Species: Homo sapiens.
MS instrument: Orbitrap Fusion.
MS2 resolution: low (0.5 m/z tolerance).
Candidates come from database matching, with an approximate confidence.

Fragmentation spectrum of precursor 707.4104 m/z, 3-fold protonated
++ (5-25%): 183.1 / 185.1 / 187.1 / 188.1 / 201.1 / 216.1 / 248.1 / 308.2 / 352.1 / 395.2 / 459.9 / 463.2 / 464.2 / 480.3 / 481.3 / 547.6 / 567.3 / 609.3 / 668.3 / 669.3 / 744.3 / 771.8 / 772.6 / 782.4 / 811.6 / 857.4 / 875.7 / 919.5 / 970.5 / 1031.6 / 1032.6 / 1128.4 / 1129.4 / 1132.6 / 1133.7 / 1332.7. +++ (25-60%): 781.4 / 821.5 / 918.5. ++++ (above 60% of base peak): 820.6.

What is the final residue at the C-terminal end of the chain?
Arginine (R).

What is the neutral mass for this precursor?
2119.209 Da, from (m/z − 1.00728) × 3.

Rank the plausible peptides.
* NTK(+8)EPPLSLTIHLTSPVVR(+10): 99%

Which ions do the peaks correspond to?
185.1: y1
480.3: y4
567.3: y5
668.3: y6
781.4: y7
918.5: y8
459.9: y8^2+
1031.6: y9
1132.6: y10
1332.7: y12
771.8: y14^2+
820.6: y15^2+
216.1: b2
352.1: b3
481.3: b4
395.2: b7^2+
811.6: y15-H2O^2+
463.2: b4-H2O
464.2: b4-NH3
857.4: b8-H2O
970.5: b9-H2O
188.1: a2
547.6: y15^3+ or b15^3+
669.3: y6 M+1
782.4: y7 M+1
919.5: y8 M+1
1032.6: y9 M+1
1133.7: y10 M+1

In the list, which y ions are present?
y1, y4, y5, y6, y7, y8, y9, y10, y12, y14 and y15.

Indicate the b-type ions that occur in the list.
b2, b3, b4 and b7.

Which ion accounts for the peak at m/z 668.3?
mz=668.3; ion=y6; description=the last 6 residues (TSPVVR), charge 1+

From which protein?
Interleukin enhancer-binding factor 3 (ILF3, Q12906), residues 159 to 177.